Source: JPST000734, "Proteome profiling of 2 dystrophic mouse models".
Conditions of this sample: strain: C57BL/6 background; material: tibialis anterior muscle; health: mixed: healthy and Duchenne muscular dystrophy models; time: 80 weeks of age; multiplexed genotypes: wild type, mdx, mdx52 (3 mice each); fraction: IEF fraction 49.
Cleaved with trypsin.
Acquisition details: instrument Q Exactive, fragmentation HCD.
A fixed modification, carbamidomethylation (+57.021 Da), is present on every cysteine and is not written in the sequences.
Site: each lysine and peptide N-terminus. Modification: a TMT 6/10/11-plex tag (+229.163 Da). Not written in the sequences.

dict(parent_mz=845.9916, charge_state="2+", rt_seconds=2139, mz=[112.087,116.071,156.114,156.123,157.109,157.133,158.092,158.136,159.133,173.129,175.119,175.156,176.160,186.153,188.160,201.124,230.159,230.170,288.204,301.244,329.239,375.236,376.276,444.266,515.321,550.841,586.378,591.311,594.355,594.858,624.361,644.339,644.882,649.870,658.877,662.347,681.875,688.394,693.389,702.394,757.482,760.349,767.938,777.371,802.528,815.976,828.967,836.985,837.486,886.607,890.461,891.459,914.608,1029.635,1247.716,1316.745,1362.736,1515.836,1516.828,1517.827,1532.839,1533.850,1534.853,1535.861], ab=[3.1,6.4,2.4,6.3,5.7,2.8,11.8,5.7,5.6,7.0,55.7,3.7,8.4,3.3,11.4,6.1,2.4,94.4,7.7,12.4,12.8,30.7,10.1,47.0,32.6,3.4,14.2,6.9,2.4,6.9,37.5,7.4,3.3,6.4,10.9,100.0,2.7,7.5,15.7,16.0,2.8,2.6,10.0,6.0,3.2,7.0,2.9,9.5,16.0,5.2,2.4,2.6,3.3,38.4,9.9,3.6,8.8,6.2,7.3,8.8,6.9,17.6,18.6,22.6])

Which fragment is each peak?
* 175.119 = y1 +R
* 288.204 = y2 +L
* 375.236 = y3 +S
* 591.311 = y5 +SE
* 662.347 = y6 +A
* 777.371 = y7 +D
* 890.461 = y8 +L
* 1247.716 = y9 +K
* 624.361 = y9++
* 1362.736 = y10 +D
* 681.875 = y10++
* 329.239 = b1 +V
* 444.266 = b2 +D
* 914.608 = b4 +KL
* 1029.635 = b5 +D
* 515.321 = b5++
* 550.841 = b6++ +A
* 594.355 = b7++ +S
* 1316.745 = b8 +E
* 658.877 = b8++
* 702.394 = b9++ +S
* 157.109 = y1-H2O
* 158.092 = y1-NH3
* 644.339 = y6-H2O
* 760.349 = y7-NH3
* 649.870 = b8-H2O++
* 693.389 = b9-H2O++
* 301.244 = a1
* 886.607 = a4
* 836.985 = p-H2O++
* 837.486 = p-NH3++
* 173.129 = int(SL-CO)
* 201.124 = int(SL)
* 586.378 = int(DKL)
* 112.087 = imm(R-NH3)
* 230.170 = whole tag
* 891.459 = y8 M+1

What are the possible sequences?
VDKLDASESLR
Conf.: firm

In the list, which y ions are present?
y1, y2, y3, y5, y6, y7, y8, y9 and y10.

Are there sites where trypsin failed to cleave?
1; cleavage was missed after K3.

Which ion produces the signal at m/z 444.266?
Ion b2 is the peak at m/z 444.266: the first 2 residues (VD), charge 1+.